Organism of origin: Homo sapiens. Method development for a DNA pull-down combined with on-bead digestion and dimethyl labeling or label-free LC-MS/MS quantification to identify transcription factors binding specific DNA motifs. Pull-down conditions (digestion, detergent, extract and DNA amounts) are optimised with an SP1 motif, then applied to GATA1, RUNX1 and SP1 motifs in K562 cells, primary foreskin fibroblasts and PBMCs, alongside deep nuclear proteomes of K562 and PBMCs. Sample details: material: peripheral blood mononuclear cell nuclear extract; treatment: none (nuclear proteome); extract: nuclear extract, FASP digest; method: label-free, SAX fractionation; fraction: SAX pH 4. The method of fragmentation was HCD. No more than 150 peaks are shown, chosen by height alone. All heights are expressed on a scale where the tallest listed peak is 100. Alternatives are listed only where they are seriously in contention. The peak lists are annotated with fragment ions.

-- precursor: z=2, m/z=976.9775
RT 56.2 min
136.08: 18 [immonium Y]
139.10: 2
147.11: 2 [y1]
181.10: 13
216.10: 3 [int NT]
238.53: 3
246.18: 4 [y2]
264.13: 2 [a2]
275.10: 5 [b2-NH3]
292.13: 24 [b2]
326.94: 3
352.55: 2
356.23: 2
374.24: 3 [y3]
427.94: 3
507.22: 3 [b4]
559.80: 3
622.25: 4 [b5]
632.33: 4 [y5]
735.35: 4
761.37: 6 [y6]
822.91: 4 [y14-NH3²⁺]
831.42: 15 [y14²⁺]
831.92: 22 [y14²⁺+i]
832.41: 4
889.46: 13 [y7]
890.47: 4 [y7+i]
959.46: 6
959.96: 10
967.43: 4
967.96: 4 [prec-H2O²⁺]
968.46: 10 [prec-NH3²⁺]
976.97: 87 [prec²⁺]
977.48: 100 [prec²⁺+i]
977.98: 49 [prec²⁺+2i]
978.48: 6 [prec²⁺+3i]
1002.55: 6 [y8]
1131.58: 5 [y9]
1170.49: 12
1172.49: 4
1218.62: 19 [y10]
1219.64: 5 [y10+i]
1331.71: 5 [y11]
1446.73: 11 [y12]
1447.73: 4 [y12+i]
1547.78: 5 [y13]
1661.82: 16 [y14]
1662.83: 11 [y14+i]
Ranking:
* YQNTDLSEIKEEEQVK - 0.99
PTMs: none | Theoretical neutral mass: 1951.9375 Da | Error: +1.5 ppm | Explained intensity: 86% | Bonds covered: 13 of 15 | Taxon: Homo sapiens | Observed mass: 1951.940 Da